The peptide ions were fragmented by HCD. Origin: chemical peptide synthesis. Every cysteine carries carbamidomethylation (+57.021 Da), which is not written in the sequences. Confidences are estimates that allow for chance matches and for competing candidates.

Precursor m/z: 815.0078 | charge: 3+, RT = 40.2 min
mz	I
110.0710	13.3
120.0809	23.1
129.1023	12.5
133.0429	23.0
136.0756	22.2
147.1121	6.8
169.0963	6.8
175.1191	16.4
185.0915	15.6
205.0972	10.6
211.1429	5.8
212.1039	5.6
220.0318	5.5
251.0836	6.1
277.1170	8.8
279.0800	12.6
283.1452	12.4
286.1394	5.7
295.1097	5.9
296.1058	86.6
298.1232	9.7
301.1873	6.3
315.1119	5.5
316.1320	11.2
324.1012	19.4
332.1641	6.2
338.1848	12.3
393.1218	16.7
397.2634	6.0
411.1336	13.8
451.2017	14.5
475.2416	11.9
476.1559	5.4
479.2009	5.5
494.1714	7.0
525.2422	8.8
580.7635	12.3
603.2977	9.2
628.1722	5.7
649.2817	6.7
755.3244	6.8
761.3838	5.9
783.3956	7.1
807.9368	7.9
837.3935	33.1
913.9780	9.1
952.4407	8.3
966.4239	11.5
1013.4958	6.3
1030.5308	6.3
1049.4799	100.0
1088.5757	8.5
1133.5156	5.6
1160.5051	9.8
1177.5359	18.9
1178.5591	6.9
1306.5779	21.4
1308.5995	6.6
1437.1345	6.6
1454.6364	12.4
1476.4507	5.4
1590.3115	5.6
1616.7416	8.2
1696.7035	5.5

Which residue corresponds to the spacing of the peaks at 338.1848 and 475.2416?
The peaks are 137.0568 apart, matching histidine (H) with residue mass 137.0589.

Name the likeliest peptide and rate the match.
CYSTPSMYFEQPDSFQHYR - 0.99

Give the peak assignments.
110.0710 H immonium, 120.0809 F immonium, 133.0429 a_1, 136.0756 Y immonium, 175.1191 y_1, 185.0915 internal PS, 277.1170 internal FE, 286.1394 internal STP, 295.1097 internal MY, 296.1058 a_2, 298.1232 internal PSM-H2O, 316.1320 internal PSM, 324.1012 b_2, 338.1848 y_2, 393.1218 b_3-H2O, 411.1336 b_3, 475.2416 y_3, 494.1714 b_4-H2O, 525.2422 y_8 2+, 580.7635 y_9-NH3 2+, 603.2977 y_4, 837.3935 y_6, 952.4407 y_7, 966.4239 y_15 2+, 1049.4799 y_8, 1160.5051 y_9-NH3, 1177.5359 y_9, 1306.5779 y_10